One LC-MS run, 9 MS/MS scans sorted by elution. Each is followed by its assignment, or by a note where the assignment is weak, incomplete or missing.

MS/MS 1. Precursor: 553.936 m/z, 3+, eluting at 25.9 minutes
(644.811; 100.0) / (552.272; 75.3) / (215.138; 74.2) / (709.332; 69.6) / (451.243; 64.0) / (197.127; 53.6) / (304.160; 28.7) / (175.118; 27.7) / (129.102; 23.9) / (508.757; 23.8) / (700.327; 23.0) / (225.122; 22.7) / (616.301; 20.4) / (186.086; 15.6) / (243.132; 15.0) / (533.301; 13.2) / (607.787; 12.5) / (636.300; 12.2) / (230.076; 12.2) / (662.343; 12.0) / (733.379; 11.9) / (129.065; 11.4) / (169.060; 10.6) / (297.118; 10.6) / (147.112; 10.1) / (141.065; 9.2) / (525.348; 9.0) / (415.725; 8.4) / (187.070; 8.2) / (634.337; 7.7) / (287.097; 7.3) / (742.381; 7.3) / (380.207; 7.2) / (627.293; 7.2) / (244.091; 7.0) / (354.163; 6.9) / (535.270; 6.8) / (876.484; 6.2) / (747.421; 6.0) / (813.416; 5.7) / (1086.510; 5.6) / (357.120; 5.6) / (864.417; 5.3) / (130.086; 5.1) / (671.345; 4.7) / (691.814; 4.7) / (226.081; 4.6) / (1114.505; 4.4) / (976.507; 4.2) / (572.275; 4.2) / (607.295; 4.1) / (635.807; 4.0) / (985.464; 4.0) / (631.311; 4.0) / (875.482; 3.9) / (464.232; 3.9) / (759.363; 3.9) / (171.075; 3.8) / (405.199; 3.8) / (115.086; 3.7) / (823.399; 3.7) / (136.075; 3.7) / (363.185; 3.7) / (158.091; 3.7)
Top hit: ELEGQSDAAAVREER
Probability: 0.99
Share of listed intensity explained: 69%
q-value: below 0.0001
Measured neutral mass: 1658.786 Da
Peak identities: 158.091: y1-NH3; 169.060: internal EG-H2O; 175.118: y1; 186.086: internal GQ; 187.070: internal EG; 215.138: a2; 225.122: b2-H2O; 243.132: b2; 304.160: y2; 354.163: b3-H2O; 380.207: y6^2+; 415.725: y7^2+; 451.243: y8^2+; 508.757: y9^2+; 552.272: y10^2+; 572.275: y4-NH3; 607.295: y11-H2O^2+; 607.787: y11-NH3^2+; 616.301: y11^2+; 635.807: y12-H2O^2+; 636.300: y12-NH3^2+; 644.811: y12^2+; 671.345: y5-NH3; 700.327: y13-H2O^2+; 709.332: y13^2+; 742.381: y6-NH3; 813.416: y7-NH3; 1086.510: y10-NH3

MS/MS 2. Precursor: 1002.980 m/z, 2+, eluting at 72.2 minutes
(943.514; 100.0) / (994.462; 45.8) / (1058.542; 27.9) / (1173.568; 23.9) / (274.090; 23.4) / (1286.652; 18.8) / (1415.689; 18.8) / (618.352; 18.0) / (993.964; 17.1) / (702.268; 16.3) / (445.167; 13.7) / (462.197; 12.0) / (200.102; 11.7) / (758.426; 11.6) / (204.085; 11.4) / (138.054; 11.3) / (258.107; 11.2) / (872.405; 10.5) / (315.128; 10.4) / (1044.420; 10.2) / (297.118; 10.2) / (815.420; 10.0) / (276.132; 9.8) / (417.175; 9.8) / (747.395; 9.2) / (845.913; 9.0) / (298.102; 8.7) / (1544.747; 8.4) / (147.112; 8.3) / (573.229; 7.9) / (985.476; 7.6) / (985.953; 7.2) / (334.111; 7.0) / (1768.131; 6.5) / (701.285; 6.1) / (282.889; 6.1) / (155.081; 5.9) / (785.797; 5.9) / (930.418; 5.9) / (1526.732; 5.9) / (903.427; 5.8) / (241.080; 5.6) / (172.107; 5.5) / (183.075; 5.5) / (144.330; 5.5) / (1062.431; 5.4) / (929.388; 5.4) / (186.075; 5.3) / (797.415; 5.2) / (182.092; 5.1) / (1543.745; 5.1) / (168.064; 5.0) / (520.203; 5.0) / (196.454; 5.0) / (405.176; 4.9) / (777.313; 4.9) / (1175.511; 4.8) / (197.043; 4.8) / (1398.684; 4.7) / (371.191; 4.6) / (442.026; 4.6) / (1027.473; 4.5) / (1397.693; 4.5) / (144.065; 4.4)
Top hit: QADFQELDDPVESRVEK
Probability: 0.99
Share of listed intensity explained: 71%
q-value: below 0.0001
Measured neutral mass: 2003.945 Da
Peak identities: 147.112: y1; 172.107: a2; 182.092: b2-H2O; 183.075: b2-NH3; 200.102: b2; 258.107: internal QE; 276.132: internal FQ; 297.118: b3-H2O; 298.102: b3-NH3; 315.128: b3; 371.191: internal QEL; 405.176: internal FQE; 445.167: b4-NH3; 462.197: b4; 520.203: internal DFQE; 573.229: b5-NH3; 618.352: y5; 701.285: b6-H2O; 702.268: b6-NH3; 747.395: y6; 845.913: y14^2+; 903.427: y15^2+; 929.388: b8-H2O; 943.514: y8; 993.964: parent-H2O^2+; 994.462: parent-NH3^2+; 1044.420: b9-H2O; 1058.542: y9; 1062.431: b9; 1173.568: y10; 1286.652: y11; 1397.693: y12-H2O; 1415.689: y12; 1526.732: y13-NH3; 1543.745: y13; 1544.747: y13 iso1

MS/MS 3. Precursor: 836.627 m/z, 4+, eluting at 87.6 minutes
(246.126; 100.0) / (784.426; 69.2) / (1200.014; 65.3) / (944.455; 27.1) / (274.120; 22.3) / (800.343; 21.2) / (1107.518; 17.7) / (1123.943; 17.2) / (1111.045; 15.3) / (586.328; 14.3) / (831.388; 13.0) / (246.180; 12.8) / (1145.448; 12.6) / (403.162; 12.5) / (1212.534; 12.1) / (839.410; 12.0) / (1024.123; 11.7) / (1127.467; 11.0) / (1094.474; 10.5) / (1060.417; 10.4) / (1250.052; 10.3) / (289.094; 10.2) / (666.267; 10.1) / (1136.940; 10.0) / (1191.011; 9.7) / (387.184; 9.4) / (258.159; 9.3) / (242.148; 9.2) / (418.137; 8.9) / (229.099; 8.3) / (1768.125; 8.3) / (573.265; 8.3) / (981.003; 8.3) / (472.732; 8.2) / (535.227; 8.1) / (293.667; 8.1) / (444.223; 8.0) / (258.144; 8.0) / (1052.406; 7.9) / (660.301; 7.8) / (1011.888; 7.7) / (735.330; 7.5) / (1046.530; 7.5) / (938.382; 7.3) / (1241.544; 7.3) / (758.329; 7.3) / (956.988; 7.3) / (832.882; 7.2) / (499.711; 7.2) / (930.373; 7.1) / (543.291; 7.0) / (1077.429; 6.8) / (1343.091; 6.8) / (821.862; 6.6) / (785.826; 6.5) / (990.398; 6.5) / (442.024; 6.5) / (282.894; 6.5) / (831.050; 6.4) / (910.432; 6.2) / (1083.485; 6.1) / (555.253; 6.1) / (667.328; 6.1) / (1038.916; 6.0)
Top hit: C(cam)IESGLWVPNSKTDDGDEKEEDATYEEVK
Probability: 0.90
Share of listed intensity explained: 41%
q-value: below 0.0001
Measured neutral mass: 3342.479 Da
Peak identities: 246.126: a2; 246.180: y2; 258.144: internal SGL; 274.120: b2; 387.184: internal EKE; 403.162: b3; 444.223: internal SGLW; 660.301: b6; 667.328: y5; 735.330: y12^2+; 800.343: y21^3+; 839.410: y7; 1024.123: y27^3+; 1083.485: y9; 1094.474: y19^2+; 1191.011: y21-H2O^2+; 1200.014: y21^2+; 1212.534: y10

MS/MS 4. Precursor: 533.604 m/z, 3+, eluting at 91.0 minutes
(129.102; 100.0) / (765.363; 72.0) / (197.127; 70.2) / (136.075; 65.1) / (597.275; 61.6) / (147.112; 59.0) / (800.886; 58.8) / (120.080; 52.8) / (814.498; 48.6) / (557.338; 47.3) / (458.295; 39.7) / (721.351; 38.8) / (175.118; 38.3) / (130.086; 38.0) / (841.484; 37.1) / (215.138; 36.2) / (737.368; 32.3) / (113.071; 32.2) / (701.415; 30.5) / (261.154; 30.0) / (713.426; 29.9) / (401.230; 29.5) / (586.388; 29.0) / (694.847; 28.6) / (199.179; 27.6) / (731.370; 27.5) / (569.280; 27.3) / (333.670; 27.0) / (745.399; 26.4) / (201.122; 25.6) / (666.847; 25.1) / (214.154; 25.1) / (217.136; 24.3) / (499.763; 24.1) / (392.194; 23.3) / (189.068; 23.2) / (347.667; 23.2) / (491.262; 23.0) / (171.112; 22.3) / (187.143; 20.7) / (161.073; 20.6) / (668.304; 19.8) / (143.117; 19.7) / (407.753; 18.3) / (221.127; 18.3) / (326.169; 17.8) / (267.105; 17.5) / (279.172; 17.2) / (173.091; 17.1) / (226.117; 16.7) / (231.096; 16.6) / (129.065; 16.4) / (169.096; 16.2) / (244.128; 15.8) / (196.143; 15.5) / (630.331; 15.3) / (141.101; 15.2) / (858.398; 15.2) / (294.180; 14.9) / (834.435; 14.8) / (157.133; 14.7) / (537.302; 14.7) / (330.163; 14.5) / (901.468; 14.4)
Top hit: YRGGYPALTEVMNK
Probability: 0.99
Share of listed intensity explained: 34%
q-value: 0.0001
Measured neutral mass: 1597.790 Da
Peak identities: 129.102: y1-H2O; 130.086: y1-NH3; 136.075: immonium Y; 147.112: y1; 244.128: y2-NH3; 261.154: y2; 330.163: internal TEV; 347.667: b6^2+; 392.194: y3; 491.262: y4; 569.280: a5; 597.275: b5; 721.351: y6; 737.368: a7; 765.363: b7; 834.435: y7

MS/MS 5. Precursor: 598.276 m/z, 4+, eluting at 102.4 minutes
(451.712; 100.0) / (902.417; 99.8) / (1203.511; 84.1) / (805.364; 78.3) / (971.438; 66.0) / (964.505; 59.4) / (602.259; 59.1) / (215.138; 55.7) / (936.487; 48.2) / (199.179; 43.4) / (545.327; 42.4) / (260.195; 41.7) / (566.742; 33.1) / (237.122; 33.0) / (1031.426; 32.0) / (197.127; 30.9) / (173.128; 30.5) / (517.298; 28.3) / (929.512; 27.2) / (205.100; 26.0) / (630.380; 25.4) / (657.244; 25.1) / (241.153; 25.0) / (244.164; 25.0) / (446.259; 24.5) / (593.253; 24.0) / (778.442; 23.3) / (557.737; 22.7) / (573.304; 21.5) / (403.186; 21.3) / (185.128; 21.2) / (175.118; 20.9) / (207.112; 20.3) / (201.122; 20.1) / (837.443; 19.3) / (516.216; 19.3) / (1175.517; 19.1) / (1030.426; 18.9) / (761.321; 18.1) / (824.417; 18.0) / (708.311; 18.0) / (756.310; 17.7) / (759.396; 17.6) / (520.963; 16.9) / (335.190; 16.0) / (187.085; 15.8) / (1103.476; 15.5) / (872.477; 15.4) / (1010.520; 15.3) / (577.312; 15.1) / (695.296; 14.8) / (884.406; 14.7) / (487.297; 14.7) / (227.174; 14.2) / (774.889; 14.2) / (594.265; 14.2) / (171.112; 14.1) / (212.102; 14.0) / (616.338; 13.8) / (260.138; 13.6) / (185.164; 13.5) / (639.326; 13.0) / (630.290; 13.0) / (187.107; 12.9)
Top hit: TWHDRGYDTAWVPPNC(cam)GMVK
Probability: 0.90
Share of listed intensity explained: 37%
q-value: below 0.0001
Measured neutral mass: 2389.075 Da
Peak identities: 260.138: a2; 403.186: y7^2+; 451.712: y8^2+; 516.216: b8^2+; 557.737: b9-H2O^2+; 566.742: b9^2+; 593.253: b10-H2O^2+; 594.265: y5; 602.259: b10^2+; 657.244: internal PPNC(cam)GM; 695.296: b11^2+; 708.311: y6; 805.364: y7; 902.417: y8; 1031.426: b8; 1175.517: a10; 1203.511: b10

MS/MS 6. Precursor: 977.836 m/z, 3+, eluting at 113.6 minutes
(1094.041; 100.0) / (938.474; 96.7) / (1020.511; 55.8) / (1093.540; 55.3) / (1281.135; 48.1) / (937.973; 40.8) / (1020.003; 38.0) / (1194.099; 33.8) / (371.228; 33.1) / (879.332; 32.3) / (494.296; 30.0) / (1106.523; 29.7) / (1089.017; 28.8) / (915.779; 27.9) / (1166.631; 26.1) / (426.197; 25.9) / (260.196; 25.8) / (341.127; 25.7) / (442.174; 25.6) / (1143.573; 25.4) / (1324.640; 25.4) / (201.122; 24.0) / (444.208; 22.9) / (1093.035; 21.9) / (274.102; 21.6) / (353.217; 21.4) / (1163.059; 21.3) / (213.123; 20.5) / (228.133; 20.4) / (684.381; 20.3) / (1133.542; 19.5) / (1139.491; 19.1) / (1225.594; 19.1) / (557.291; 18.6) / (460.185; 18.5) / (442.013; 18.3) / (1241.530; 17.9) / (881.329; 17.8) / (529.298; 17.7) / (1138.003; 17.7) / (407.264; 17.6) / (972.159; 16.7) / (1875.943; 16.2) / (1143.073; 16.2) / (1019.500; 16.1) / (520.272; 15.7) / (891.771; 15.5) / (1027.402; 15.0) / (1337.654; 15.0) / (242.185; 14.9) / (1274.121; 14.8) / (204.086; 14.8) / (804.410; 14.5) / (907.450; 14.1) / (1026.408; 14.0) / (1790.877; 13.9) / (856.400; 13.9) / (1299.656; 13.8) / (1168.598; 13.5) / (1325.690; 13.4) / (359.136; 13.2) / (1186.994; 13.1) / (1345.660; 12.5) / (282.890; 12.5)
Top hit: KIEPELKDDSAVTSHDSSTNGLISFLK
Probability: 0.90
Share of listed intensity explained: 20%
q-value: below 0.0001
Measured neutral mass: 2930.486 Da
Peak identities: 242.185: b2; 260.196: y2; 353.217: b3-H2O; 371.228: b3; 407.264: y3; 494.296: y4; 972.159: parent-NH3^3+; 1106.523: b21^2+; 1163.059: b22^2+; 1166.631: y11; 1281.135: y24^2+; 1325.690: b12; 1345.660: y25^2+

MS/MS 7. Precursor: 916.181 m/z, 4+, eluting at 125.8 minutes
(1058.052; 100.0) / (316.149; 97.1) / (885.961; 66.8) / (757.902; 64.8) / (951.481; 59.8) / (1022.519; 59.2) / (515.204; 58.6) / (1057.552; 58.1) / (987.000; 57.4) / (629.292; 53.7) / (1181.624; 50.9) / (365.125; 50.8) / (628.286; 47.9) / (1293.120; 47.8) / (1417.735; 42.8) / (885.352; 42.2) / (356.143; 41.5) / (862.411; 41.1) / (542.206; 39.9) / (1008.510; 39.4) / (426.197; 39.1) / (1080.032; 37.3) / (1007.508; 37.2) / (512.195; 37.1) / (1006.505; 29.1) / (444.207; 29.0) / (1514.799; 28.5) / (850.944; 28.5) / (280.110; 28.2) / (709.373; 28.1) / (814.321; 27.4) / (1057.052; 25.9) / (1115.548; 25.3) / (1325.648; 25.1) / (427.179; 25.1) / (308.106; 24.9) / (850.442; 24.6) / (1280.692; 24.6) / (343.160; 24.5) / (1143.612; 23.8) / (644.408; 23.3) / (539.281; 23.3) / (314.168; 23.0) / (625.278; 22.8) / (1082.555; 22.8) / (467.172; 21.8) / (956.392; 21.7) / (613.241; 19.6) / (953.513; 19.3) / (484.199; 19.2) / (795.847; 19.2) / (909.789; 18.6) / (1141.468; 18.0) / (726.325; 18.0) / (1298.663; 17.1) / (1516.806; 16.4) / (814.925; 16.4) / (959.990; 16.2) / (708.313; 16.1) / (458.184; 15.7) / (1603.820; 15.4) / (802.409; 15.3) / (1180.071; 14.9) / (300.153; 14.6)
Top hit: C(cam)FGFITYSTPEEADAAMAANPHVVEGHDVELKR
Probability: 0.99
Share of listed intensity explained: 53%
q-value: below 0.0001
Measured neutral mass: 3660.695 Da
Peak identities: 280.110: a2; 308.106: b2; 356.143: internal PEE; 365.125: b3; 427.179: internal PEEA; 484.199: a4; 512.195: b4; 542.206: internal PEEAD; 613.241: internal PEEADA; 625.278: b5; 644.408: y5; 708.313: b6-H2O; 709.373: y12^2+; 726.325: b6; 757.902: y13^2+; 814.925: y14^2+; 850.442: y15^2+; 850.944: y15^2+ iso1; 862.411: y24^3+; 885.961: y16^2+; 951.481: y17^2+; 953.513: y8; 987.000: y18^2+; 1022.519: y19^2+; 1080.032: y20^2+; 1082.555: y9; 1115.548: y21^2+; 1180.071: y22^2+; 1181.624: y10; 1280.692: y11; 1293.120: y24^2+; 1417.735: y12; 1514.799: y13

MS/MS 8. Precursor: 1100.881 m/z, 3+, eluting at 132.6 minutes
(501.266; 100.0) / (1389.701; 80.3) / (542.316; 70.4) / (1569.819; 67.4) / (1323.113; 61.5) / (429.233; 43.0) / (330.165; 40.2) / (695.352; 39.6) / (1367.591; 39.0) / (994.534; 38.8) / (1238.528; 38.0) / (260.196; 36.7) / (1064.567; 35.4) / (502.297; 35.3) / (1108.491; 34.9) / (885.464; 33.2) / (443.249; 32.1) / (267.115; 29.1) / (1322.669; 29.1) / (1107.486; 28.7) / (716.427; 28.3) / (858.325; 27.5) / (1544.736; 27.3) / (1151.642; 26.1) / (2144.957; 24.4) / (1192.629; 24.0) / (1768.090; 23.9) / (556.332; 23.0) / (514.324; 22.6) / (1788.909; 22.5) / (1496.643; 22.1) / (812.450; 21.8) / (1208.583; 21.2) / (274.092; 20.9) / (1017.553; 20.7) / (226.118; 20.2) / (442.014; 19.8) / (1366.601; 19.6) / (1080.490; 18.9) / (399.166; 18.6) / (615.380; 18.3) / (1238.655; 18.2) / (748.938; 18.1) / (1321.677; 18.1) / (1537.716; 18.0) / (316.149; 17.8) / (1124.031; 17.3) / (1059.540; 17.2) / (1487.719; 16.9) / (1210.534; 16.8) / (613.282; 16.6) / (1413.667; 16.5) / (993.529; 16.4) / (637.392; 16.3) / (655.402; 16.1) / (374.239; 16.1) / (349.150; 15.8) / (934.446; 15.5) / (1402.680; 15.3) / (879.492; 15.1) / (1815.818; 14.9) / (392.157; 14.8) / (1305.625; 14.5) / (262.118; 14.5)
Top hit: VKGDVDASLPTIEGDMKGPEVDIEGPEFDIK
Probability: 0.60
Next best: other (0.40)
Measured neutral mass: 3299.621 Da
Peak identities: 260.196: y2; 885.464: b9; 934.446: y8; 1208.583: y22^2+; 1487.719: y13; 1544.736: y14

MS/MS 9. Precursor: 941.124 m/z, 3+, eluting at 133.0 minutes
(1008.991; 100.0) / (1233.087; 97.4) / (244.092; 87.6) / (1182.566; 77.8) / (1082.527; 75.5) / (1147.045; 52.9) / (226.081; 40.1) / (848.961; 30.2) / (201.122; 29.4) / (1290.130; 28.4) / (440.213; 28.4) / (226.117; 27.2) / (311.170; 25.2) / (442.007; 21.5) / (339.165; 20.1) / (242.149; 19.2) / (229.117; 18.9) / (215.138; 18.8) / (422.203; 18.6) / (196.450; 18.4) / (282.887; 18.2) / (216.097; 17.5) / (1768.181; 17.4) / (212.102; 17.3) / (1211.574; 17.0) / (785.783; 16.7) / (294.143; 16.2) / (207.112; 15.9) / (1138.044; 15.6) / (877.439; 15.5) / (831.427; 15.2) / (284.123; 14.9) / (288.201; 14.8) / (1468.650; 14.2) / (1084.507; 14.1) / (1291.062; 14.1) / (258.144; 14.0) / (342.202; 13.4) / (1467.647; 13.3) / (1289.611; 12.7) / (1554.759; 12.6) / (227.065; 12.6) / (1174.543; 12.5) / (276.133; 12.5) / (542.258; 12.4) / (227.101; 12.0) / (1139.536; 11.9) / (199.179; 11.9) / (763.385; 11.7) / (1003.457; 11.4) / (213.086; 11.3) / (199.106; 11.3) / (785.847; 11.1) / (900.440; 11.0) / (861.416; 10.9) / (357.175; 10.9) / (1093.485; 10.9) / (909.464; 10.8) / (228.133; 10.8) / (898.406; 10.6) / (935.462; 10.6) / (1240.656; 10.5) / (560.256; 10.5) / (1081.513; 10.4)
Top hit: ENITAEFPEEIRELSGENSATSELR
Probability: 0.90
Share of listed intensity explained: 56%
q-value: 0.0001
Measured neutral mass: 2820.350 Da
Peak identities: 199.106: internal PE-CO; 201.122: internal LS; 215.138: internal IT; 216.097: a2; 226.081: b2-H2O; 227.065: b2-NH3; 227.101: internal PE; 228.133: internal NI; 244.092: b2; 258.144: internal LSG; 288.201: y2; 339.165: b3-H2O; 357.175: b3; 440.213: b4-H2O; 763.385: y7; 831.427: y15^2+; 877.439: y8; 1008.991: y18^2+; 1082.527: y19^2+; 1138.044: y20-H2O^2+; 1147.045: y20^2+; 1182.566: y21^2+; 1233.087: y22^2+

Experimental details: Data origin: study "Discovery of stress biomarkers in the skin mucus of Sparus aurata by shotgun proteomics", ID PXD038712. This one is from Sparus aurata. The sample: material: skin mucus; treatment: hypoxia. Protease: trypsin. Measurements were performed with Q Exactive as the instrument.